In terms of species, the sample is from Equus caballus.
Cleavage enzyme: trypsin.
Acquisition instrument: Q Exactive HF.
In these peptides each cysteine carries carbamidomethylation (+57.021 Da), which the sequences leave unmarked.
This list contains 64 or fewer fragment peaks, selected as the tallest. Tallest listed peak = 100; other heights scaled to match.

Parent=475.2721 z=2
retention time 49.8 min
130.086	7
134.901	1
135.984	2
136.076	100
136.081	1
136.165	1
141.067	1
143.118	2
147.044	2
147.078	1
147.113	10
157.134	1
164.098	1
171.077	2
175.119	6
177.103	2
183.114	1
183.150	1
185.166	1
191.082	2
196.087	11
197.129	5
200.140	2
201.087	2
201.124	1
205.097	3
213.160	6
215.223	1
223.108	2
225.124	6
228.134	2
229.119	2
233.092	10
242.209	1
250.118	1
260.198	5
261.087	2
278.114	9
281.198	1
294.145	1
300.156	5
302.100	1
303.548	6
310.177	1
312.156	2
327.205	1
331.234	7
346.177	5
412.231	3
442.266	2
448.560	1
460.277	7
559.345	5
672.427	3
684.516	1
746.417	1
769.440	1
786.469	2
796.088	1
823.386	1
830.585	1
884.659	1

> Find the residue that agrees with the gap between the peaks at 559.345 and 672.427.
The gap comes to 113.082. The residue that fits is leucine or isoleucine (L/I), residue mass 113.084.

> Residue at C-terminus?
Lysine, symbol K.

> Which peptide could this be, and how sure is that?
YNLVEALK
Confidence in the match: 0.99

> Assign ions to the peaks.
immonium Y: 136.076
y1: 147.113
b2: 278.114
y1-NH3: 130.086
y3: 331.234
y4: 460.277
int. LV: 213.160
int. VEA: 300.156
y2: 260.198
y5: 559.345
y6: 672.427
y4-H2O: 442.266
int. VE: 229.119
b2-NH3: 261.087
y7: 786.469
int. EA: 201.087
int. NL-CO: 200.140
int. NL: 228.134
y7-NH3: 769.440
a2: 250.118
int. NLV: 327.205
int. VE-CO: 201.124
int. LV-CO: 185.166

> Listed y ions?
y1, y2, y3, y4, y5, y6 and y7.